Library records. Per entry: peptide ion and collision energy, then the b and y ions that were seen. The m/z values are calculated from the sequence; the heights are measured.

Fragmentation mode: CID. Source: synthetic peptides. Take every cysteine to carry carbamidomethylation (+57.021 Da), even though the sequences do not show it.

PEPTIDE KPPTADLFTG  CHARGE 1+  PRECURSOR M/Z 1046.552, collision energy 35
323.208	4	b3
424.255	3	b4
495.293	5	b5
610.320	40	b6
723.404	38	b7
724.351	6	y7
821.404	78	y8
870.472	88	b8
918.457	100	y9
971.520	56	b9

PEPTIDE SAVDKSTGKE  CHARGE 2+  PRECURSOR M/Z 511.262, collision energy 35
148.060	2	y1
159.076	11	b2
258.145	11	b3
276.155	6	y2
325.179	4	y6 2+
333.177	6	y3
373.172	13	b4
382.693	4	y7 2+
432.227	100	y8 2+
434.225	19	y4
437.735	19	b9 2+
467.746	29	y9 2+
501.267	6	b5
521.257	11	y5
588.299	12	b6
649.352	27	y6
689.346	4	b7
746.368	12	b8
764.378	43	y7
863.447	22	y8
874.463	20	b9
934.484	2	y9

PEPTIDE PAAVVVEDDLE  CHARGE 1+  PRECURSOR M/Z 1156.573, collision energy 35
339.203	6	b4
438.271	19	b5
537.340	26	b6
620.241	3	y5
666.382	27	b7
719.309	10	y6
781.409	38	b8
818.378	8	y7
896.436	93	b9
917.446	4	y8
988.483	2	y9
1009.520	100	b10

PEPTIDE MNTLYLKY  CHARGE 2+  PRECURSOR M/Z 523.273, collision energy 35
182.081	88	y1
246.091	33	b2
293.665	9	y4 2+
310.176	44	y2
347.138	21	b3
350.207	5	y5 2+
400.731	7	y6 2+
423.260	53	y3
432.736	100	b7 2+
457.753	9	y7 2+
460.222	12	b4
586.324	51	y4
623.286	16	b5
699.408	26	y5
736.370	51	b6
800.455	58	y6
864.465	100	b7
914.498	19	y7